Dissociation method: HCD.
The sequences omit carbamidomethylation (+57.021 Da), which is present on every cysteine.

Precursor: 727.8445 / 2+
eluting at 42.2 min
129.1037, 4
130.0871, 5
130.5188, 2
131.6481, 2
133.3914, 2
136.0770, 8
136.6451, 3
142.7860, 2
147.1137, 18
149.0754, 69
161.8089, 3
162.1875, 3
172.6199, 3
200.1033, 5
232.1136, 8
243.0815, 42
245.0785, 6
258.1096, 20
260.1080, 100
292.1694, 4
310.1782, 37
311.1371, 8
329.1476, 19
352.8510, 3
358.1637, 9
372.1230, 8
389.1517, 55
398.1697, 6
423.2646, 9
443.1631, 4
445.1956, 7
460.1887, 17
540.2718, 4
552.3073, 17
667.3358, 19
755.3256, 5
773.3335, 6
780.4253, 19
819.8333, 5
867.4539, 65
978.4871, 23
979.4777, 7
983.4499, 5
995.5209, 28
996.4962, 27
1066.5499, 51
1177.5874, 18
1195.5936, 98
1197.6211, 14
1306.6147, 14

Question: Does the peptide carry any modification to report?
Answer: No, none to report.

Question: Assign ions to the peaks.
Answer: 129.1037 (y1-H2O) | 130.0871 (y1-NH3) | 136.0770 (Y immonium) | 147.1137 (y1) | 200.1033 (internal AQ) | 232.1136 (a2) | 243.0815 (b2-NH3) | 245.0785 (internal DE) | 258.1096 (internal QE) | 260.1080 (b2) | 292.1694 (y2-H2O) | 310.1782 (y2) | 311.1371 (internal QEA-H2O) | 329.1476 (internal QEA) | 358.1637 (internal IDE) | 372.1230 (b3-NH3) | 389.1517 (b3) | 423.2646 (y3) | 443.1631 (b4-NH3) | 445.1956 (internal SIDE) | 460.1887 (b4) | 552.3073 (y4) | 667.3358 (y5) | 780.4253 (y6) | 867.4539 (y7) | 978.4871 (y8-NH3) | 995.5209 (y8) | 1066.5499 (y9) | 1177.5874 (y10-H2O) | 1195.5936 (y10) | 1306.6147 (y11-NH3)

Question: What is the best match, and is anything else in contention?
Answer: MQEAQSIDEIYK - 0.99

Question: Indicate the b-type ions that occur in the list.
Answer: b2, b3 and b4.

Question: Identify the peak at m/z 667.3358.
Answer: Peak at m/z 667.3358, assigned y5: the last 5 residues (DEIYK), charge 1+.